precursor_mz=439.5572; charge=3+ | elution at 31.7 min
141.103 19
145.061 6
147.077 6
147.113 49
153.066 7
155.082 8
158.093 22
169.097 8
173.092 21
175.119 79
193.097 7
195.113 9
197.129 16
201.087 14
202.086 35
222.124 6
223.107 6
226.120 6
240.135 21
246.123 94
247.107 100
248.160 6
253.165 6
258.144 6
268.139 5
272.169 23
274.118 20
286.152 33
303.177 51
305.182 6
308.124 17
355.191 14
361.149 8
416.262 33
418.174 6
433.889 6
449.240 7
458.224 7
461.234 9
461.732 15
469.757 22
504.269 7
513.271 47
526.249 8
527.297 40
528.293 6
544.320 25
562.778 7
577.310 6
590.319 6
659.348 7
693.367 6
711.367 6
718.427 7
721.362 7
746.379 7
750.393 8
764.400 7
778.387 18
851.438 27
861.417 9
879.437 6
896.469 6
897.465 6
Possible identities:
#1 QYSGYLRGSGTK 99%
Formula: C57H89N17O19 | Explained intensity: 25% | Bond coverage: 8 of 11 | Source protein: Carboxypeptidase (CTSA, F6QJ78) | Protein positions: 104-115 | Residues the ladder does not order: Q1-Y2, G4-Y5, G8-S9
Labelled peaks: 147.113 = y1+ +K; 248.160 = y2+ +T; 305.182 = y3+ +G; 449.240 = y5+ +GS; 303.177 = y6++ +R; 718.427 = y7+ +L; 469.757 = y9++ +GY; 513.271 = y10++ +S; 461.234 = y9-NH3++; 504.269 = y10-H2O++; 274.118 = b2-H2O+; 361.149 = b3-H2O+; 418.174 = b4-H2O+; 526.249 = b10-H2O++; 433.889 = precursor-NH3+++; 308.124 = internal YSG

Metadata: The analysed material came from Equus caballus. Proteolytic enzyme: trypsin. The technique used to fragment the peptides was HCD.